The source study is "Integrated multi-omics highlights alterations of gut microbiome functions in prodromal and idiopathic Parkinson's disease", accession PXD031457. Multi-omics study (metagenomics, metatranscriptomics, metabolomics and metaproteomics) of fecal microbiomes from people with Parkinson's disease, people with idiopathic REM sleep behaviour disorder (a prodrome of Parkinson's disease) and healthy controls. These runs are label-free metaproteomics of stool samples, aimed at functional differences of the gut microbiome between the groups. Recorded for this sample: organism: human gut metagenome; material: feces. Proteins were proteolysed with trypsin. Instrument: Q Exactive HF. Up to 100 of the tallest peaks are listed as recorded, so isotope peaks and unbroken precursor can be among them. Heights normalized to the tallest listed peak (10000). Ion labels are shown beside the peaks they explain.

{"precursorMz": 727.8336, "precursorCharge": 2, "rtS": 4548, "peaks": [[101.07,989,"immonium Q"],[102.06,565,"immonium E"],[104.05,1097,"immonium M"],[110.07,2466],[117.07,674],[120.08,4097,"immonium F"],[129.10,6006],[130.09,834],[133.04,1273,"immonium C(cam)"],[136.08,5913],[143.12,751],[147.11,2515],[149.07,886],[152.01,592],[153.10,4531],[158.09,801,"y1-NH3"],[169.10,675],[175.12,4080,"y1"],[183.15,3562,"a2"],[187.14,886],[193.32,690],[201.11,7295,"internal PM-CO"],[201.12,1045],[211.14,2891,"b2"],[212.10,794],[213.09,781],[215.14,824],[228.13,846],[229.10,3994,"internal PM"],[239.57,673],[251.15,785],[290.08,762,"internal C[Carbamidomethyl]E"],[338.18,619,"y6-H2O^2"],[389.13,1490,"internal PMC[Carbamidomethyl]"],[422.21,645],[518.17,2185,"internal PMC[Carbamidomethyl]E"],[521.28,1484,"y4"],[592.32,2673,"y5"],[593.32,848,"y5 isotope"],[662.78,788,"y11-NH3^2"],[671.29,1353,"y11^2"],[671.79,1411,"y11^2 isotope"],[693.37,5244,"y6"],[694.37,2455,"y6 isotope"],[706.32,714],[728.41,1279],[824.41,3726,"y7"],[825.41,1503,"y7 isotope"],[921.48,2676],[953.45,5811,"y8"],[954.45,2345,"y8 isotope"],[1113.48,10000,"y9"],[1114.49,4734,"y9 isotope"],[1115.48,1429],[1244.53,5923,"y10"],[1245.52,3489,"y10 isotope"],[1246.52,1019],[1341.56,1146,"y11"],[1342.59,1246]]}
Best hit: IPMC[Carbamidomethyl]EMTAAQFR
Conf.: near certain, 99%
Modified residues: carbamidomethylation on C4
Mass error: +0.7 ppm
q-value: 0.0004